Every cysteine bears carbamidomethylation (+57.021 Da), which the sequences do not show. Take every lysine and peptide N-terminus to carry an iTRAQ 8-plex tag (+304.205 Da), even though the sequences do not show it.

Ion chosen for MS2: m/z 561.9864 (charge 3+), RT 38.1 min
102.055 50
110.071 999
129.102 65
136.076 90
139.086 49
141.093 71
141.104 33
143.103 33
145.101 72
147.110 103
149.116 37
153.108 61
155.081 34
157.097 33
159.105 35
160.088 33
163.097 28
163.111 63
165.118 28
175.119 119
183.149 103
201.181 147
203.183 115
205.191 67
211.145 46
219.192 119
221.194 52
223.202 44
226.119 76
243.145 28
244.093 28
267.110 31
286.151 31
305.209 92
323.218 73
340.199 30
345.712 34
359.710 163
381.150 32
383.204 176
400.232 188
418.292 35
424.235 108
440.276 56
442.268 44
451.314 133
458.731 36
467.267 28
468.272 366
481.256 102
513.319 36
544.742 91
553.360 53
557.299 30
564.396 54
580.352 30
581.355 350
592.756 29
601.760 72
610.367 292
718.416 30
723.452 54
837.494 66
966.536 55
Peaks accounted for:
175.12	y1
400.23	y3
513.32	y4
610.37	y5
723.45	y6
837.49	y7
966.54	y8
468.27	b1
581.36	b2
718.42	b3
359.71	b3 2+
424.24	b4 2+
481.26	b5 2+
286.15	y2-NH3
383.20	y3-NH3
440.28	a1
553.36	a2
183.15	internal LP-CO
211.15	internal LP
226.12	internal PQ
244.09	internal EN
267.11	internal HE
381.15	internal HEN
102.06	E immonium
110.07	H immonium
136.08	Y immonium
Best match: YLHENLPIPQR (0.99)
PTMs: only the fixed ones | Monoisotopic mass: 1682.9411 Da | Precursor neutral mass: 1682.937 Da | Residues whose order the peaks leave open: P9-Q10

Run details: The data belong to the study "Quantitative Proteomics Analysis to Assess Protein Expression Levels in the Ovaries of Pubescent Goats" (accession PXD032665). The sample under study is from Capra hircus. Conditions of this sample: strain: Anhui white goat; material: ovary; itraq mix: prepubertal and pubertal ovaries. Protein cleavage by trypsin. Acquisition was done on Q Exactive HF.